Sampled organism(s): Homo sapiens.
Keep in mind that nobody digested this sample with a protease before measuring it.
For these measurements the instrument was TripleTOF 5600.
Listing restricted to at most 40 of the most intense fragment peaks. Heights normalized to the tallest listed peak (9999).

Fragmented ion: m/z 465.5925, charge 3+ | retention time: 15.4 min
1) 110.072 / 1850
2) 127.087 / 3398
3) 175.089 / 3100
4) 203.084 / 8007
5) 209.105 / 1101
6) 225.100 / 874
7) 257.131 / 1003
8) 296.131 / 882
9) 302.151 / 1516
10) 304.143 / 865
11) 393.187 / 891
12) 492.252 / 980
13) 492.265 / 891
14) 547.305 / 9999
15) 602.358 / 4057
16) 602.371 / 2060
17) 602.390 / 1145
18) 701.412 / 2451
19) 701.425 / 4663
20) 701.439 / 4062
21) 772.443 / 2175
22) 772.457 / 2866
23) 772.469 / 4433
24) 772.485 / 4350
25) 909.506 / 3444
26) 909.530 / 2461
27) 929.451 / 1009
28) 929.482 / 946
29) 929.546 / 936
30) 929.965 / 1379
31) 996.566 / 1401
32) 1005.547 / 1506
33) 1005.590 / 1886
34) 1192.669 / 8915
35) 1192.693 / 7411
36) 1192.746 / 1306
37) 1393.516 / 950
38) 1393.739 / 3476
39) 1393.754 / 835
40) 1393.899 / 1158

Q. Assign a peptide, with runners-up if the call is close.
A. AMVPSHAVVARTVG (0.99)

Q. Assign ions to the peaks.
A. 547.305 -> y11++ | 1192.669 -> y12 | 203.084 -> b2 | 701.425 -> y7 | 772.469 -> y8 | 602.358 -> y6 | 175.089 -> a2 | 909.530 -> y9 | 110.072 -> imm(H) | 302.151 -> b3 | 996.566 -> y10 | 492.252 -> int. PSHAV | 393.187 -> int. PSHA | 296.131 -> int. SHA

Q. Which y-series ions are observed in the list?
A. y6, y7, y8, y9, y10, y11 and y12.

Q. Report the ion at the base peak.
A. m/z 547.305 is labelled y11++, which refers to the last 11 residues (PSHAVVARTVG), charge 2+.

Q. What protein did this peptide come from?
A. Serotransferrin (TF, Q29443, Bos taurus), residues 267 to 280.

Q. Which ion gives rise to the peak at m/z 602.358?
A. The peak at m/z 602.358 is y6: the last 6 residues (VARTVG), charge 1+.